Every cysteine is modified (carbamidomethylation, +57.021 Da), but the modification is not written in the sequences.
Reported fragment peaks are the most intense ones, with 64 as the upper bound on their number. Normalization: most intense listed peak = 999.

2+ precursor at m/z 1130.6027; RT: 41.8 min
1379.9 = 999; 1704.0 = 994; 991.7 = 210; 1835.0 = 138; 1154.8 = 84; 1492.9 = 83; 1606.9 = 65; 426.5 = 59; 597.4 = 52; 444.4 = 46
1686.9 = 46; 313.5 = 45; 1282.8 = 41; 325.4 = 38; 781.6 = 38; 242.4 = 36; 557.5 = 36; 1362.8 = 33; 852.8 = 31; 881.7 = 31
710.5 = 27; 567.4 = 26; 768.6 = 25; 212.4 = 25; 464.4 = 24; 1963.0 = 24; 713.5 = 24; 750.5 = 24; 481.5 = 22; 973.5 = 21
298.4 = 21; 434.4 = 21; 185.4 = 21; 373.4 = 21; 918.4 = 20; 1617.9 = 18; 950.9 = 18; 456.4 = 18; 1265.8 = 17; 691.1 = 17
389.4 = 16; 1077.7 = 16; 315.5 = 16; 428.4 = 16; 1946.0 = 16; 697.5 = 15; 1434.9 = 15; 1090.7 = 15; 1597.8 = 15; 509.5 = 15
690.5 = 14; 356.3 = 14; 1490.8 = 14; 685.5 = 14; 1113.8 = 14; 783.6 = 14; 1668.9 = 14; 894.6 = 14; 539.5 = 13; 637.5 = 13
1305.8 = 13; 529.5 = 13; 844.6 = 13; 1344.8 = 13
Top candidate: IAIQMPNLPQYPIAIYGAMR
Est. probability: 99%
PTMs: none
Elemental formula: C104H166N26O26S2
Error: +0.0 ppm
Backbone bonds with an ion: 15 of 19
Precursor neutral mass: 2259.191 Da
Residues whose order the peaks leave open: I1-A2, G17-R20
Fragment matches: b2 (185.4) | b3 (298.4) | b4 (426.5) | y4 (434.4) | b5-H2O (539.5) | b5 (557.5) | y5 (597.4) | b6-NH3 (637.5) | y6 (710.5) | b7-H2O (750.5) | b7 (768.6) | y7 (781.6) | y15++ (852.8) | b8 (881.7) | y8 (894.6) | y9 (991.7) | y10 (1154.8) | y11 (1282.8) | y12-NH3 (1362.8) | y12 (1379.9) | y13 (1492.9) | y14 (1606.9) | y15-NH3 (1686.9) | y15 (1704.0) | y16 (1835.0) | y17 (1963.0)

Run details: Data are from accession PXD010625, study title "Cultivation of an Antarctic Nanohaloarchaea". The sample: run type: fraction series; organism: Candidatus Nanohaloarchaeum antarcticus with Halorubrum lacusprofundi (enrichment co-culture); material: cells (whole cell protein extract); extract: SDS-PAGE gel slice, in-gel trypsin digest; fraction: gel slice 52-95 kDa. The peptides come from proteins digested with trypsin. Which instrument? Orbitrap Fusion Lumos. MS2 resolution: low (0.5 m/z tolerance).